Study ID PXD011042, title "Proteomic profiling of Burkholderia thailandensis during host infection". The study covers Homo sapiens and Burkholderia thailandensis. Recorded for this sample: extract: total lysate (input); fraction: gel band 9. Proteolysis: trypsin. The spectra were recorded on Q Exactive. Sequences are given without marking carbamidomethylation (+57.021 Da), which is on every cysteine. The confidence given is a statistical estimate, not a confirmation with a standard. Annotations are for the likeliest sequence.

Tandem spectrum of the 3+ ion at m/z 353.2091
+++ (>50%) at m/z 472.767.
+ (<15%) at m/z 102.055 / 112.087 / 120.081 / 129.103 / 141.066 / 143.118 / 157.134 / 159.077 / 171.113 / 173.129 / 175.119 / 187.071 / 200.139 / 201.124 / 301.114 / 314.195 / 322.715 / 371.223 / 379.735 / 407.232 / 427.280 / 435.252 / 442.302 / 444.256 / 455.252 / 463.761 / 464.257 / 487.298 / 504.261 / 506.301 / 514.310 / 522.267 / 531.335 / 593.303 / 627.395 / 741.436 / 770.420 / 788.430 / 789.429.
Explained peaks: 175.119 = y(1)+ +R, 531.335 = y(4)+ +SIR, 322.715 = y(5)++ +I, 379.735 = y(6)++ +N, 444.256 = y(7)++ +E, 472.767 = y(8)++ +G, 171.113 = b(2)+ +IG, 314.195 = y(2)-NH3+, 427.280 = y(3)-NH3+, 514.310 = y(4)-NH3+, 627.395 = y(5)-NH3+, 741.436 = y(6)-NH3+, 371.223 = y(6)-NH3++, 435.252 = y(7)-H2O++, 463.761 = y(8)-H2O++, 464.257 = y(8)-NH3++, 143.118 = a(2)+, 159.077 = internal-GE-CO, 173.129 = internal-IS-CO, 187.071 = internal-GE, 201.124 = internal-IS, 301.114 = internal-GEN, 102.055 = Imm-E, 112.087 = Imm-R-NH3
Call: IGENISIRR 99%
PTMs: none
Molecular formula: C44H80N16O14
Calculated mass: 1056.6040 Da
Precursor error: +1.4 ppm
Explained intensity: 84%
Backbone bonds with an ion: 6 of 8
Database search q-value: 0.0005
From protein: Elongation factor Ts (tsf, Q2SWZ7)
Location: 132-140
Protein's organism: Burkholderia thailandensis